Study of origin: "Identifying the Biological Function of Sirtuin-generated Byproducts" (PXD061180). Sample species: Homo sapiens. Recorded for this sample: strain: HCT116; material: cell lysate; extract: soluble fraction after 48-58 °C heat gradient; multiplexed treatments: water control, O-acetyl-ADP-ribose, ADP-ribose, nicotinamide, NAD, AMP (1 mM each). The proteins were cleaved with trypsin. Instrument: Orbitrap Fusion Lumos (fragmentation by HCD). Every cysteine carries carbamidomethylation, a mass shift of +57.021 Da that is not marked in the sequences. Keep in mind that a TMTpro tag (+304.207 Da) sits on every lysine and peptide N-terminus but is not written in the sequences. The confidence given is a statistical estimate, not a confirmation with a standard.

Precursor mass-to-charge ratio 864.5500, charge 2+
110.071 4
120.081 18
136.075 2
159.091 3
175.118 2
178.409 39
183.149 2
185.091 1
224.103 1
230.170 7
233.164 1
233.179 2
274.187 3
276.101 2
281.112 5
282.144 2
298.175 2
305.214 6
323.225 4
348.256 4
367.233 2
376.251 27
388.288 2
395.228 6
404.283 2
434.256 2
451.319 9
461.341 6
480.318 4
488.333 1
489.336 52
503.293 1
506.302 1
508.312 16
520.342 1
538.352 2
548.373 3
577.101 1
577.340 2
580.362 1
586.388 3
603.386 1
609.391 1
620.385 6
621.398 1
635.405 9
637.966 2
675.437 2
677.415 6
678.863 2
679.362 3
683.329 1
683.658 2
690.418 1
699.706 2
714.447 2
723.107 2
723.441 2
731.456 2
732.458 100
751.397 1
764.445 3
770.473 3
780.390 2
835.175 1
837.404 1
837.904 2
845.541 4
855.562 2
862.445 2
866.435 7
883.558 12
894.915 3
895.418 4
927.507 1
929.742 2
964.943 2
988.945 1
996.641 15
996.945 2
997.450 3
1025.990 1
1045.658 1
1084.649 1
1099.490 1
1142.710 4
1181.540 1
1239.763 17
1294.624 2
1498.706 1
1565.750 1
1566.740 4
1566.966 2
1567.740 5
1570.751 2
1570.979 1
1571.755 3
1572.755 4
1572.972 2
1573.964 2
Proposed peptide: ALPPSLIPPSK
Assignment confidence: confident
Modified residues: only the fixed ones
Monoisotopic mass: 1727.0842 Da
Matched intensity: 59%
Bonds covered: 10 of 10
Source protein: Epidermal growth factor receptor substrate 15-like 1 (EPS15L1, Q9UBC2)
Measured neutral mass: 1727.085 Da
Identified fragments:
| m/z | ion |
|---|---|
| 185.091 | int. PS |
| 282.144 | int. PPS |
| 298.175 | int. PSL |
| 305.214 | cleaved tag |
| 348.256 | a1 |
| 376.251 | b1 |
| 395.228 | int. LPPS |
| 451.319 | y1 |
| 461.341 | a2 |
| 489.336 | b2 |
| 508.312 | int. PPSLI |
| 520.342 | y2-18 |
| 538.352 | y2 |
| 586.388 | b3 |
| 620.385 | y9^2 |
| 635.405 | y3 |
| 714.447 | y4-18 |
| 732.458 | y4 |
| 770.473 | b5 |
| 845.541 | y5 |
| 855.562 | a6 |
| 883.558 | b6 |
| 996.641 | b7 |
| 1045.658 | y7 |
| 1142.710 | y8 |
| 1239.763 | y9 |